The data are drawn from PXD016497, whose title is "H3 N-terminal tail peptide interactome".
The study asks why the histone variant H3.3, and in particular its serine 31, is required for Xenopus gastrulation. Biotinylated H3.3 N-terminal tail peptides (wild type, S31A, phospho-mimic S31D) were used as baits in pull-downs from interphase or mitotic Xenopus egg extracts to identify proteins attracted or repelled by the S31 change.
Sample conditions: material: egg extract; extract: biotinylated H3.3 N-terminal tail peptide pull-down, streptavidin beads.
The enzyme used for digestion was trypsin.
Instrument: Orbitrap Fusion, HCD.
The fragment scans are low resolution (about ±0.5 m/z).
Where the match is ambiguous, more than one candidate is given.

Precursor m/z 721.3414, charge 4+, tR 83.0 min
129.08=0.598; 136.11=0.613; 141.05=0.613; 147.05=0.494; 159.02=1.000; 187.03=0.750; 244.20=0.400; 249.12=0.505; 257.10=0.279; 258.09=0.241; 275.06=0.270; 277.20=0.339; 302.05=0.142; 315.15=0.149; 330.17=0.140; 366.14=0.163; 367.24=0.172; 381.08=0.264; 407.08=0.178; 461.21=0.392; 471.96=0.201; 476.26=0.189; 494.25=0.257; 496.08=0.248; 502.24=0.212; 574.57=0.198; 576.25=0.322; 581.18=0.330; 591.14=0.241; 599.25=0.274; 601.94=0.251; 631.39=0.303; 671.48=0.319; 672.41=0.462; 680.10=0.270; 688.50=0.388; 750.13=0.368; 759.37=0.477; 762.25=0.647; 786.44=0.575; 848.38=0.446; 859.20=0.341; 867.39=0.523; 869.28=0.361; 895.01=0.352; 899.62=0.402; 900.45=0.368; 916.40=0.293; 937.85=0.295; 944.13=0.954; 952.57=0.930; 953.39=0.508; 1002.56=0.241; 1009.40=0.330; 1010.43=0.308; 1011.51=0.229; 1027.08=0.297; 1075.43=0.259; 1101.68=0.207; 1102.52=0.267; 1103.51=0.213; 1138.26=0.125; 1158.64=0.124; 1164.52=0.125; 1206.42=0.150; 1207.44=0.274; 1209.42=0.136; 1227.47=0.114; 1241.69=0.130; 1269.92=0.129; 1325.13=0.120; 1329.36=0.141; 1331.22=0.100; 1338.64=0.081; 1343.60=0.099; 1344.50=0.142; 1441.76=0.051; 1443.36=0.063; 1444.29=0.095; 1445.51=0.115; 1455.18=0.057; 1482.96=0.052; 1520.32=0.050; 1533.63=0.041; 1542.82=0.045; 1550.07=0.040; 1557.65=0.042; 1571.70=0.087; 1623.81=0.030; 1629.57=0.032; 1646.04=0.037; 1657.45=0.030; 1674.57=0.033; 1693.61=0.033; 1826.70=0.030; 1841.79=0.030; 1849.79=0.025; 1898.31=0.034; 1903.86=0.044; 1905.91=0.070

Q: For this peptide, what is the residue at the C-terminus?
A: Lysine, written K.

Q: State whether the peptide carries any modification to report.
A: No modification to report.

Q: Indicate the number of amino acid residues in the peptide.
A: Length: 25 residues.

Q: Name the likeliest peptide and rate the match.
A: ADSGVHLSVIDDSNEHMLTVWDWQK, 99%

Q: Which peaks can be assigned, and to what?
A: immonium W (159.02), y15(2+) (952.57), b2 (187.03), y5 (762.25), y1-H2O (129.08), y1 (147.05), y10(2+) (672.41), b9-H2O (848.38), y23(3+) (899.62), y3 (461.21), y14(2+) (895.01), y16(2+) (1009.40), y4 (576.25), y24(3+) (937.85), y2-H2O (257.10), y2 (275.06), b7 (680.10), y8 (1075.43), b19-H2O(2+) (1002.56), y9 (1206.42), b12 (1209.42), y19(2+) (1158.64), y20(2+) (1227.47), y10 (1343.60), y15 (1903.86)